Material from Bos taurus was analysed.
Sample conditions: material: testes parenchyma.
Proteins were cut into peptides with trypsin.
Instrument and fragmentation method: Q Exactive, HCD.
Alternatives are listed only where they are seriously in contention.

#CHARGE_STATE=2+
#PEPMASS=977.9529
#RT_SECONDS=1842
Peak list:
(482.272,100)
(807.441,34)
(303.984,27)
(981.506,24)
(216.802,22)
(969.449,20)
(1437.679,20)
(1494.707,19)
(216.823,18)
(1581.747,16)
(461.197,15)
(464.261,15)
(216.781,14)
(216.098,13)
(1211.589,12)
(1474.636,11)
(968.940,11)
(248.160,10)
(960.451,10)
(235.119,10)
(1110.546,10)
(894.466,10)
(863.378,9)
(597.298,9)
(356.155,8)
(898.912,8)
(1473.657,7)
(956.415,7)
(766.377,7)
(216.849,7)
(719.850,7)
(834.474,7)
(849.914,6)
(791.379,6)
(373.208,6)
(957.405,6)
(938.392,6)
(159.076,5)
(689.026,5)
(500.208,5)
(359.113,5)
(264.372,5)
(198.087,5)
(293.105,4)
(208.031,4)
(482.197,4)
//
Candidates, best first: {"SASQSGPETESSPLDPHTK": "very high"}
Theoretical neutral mass: 1953.8916 Da
Mass error: -0.2 ppm
Backbone bonds with an ion: 12 of 18
Source protein: Nidogen-2 (NID2, A7E306)
Position in protein: 366-384
Protein's organism: Bos taurus
Stretches of unproven order: S1-A2, S3-Q4, P7-E8, P13-L14, P16-H17, T18-K19
Assignments: 248.16 y2; 482.27 y4; 597.30 y5; 807.44 y7; 894.47 y8; 981.51 y9; 1110.55 y10; 1211.59 y11; 1437.68 y13; 1494.71 y14; 1581.75 y15; 791.38 y15²⁺; 898.91 y17²⁺; 159.08 b2; 461.20 b5; 1473.66 b15; 464.26 y4-H2O; 356.16 b4-H2O; 500.21 b6-H2O; 956.42 b10-H2O; 968.94 precursor-H2O²⁺; 969.45 precursor-NH3²⁺; 198.09 int. SQ-H2O; 216.10 int. SQ; 235.12 int. PH